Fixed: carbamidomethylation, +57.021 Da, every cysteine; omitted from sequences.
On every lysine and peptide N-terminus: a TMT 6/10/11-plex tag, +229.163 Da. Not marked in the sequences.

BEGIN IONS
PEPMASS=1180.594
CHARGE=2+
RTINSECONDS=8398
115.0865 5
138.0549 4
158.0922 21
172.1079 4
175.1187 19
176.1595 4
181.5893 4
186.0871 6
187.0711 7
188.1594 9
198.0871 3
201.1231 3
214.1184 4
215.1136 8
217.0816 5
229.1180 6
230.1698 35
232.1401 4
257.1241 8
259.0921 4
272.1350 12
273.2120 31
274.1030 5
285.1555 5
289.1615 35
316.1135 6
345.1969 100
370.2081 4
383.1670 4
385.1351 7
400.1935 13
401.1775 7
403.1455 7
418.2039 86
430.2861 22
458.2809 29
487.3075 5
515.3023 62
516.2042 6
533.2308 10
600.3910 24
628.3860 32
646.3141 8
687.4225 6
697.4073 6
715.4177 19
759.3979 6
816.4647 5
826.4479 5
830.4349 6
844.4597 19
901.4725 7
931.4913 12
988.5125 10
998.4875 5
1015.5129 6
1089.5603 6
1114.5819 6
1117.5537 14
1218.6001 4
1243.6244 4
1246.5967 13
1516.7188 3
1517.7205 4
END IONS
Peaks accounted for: 158.0922: y1-NH3, 175.1187: y1, 186.0871: NA internal, 187.0711: GE internal, 201.1231: LS internal, 214.1184: VN internal, 215.1136: y2-NH3, 217.0816: SE internal, 229.1180: EV internal, 230.1698: cleaved tag, 232.1401: y2, 257.1241: NAA internal, 259.0921: EE internal, 272.1350: y3-NH3, 274.1030: ESG internal, 285.1555: VNA internal, 289.1615: y3, 316.1135: GEE internal, 345.1969: b1, 370.2081: NAAI internal, 400.1935: y4-H2O, 401.1775: y4-NH3, 403.1455: ESGE internal, 418.2039: y4, 430.2861: a2, 458.2809: b2, 487.3075: a3, 515.3023: b3, 516.2042: y5-NH3, 533.2308: y5, 600.3910: a4, 628.3860: b4, 646.3141: y6, 687.4225: a5, 697.4073: b5-H2O, 715.4177: b5, 759.3979: y7, 816.4647: a6, 826.4479: b6-H2O, 830.4349: y8, 844.4597: b6, 901.4725: y9, 931.4913: b7, 988.5125: b8, 998.4875: y10-NH3, 1015.5129: y10, 1089.5603: a9, 1114.5819: y11, 1117.5537: b9, 1218.6001: a10, 1243.6244: y12, 1246.5967: b10, 1516.7188: y15, 1517.7205: y15 13C
Interpretation: DLGLSESGEEVNAAILDEGGR 99%
Formula: C95[13C]4H163N26[15N]O39; Explained intensity: 91%; Cleavages seen: 20 of 20; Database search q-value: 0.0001; Order not fixed by the main ion series: none

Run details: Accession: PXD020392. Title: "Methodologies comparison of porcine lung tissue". This sample is of Sus scrofa domesticus origin. Sample conditions: material: lung tissue; tmt mix: control and hydrogen sulfide inhalation lung samples; fraction: fraction 4. Protease used: trypsin. MS instrument: Orbitrap Fusion Lumos | fragmentation: HCD.